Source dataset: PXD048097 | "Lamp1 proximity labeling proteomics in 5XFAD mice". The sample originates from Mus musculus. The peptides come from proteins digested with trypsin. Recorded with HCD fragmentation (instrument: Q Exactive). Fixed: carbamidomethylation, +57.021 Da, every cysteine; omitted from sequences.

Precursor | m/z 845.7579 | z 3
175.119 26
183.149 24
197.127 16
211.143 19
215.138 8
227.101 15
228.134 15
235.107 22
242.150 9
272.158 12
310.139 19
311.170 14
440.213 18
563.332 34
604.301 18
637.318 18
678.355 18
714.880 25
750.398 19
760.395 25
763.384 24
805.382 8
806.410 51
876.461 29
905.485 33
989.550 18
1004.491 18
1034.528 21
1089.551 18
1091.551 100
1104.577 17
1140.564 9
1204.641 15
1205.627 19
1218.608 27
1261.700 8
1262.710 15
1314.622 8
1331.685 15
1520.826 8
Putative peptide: TGILM[Oxidation]LNMGGPETLGEVQDFLQR
Conf.: 0.45
Competing matches: TGILMLNM[Oxidation]GGPETLGEVQDFLQR (confidence 0.45)
Positional isomers that this scan does not fully resolve.
Protein match: Ferrochelatase, mitochondrial (Fech, P22315)
Precursor neutral mass: 2534.252 Da
Peak annotations (best match): 175.12: y1, 197.13: int(TL-H2O), 215.14: int(TL), 227.10: int(PE), 228.13: int(LN), 242.15: int(LQ), 272.16: b3, 563.33: y4, 678.36: y5, 806.41: y6, 905.49: y7, 1004.49: b10, 1034.53: y8, 1091.55: y9, 1204.64: y10, 1314.62: b13-NH3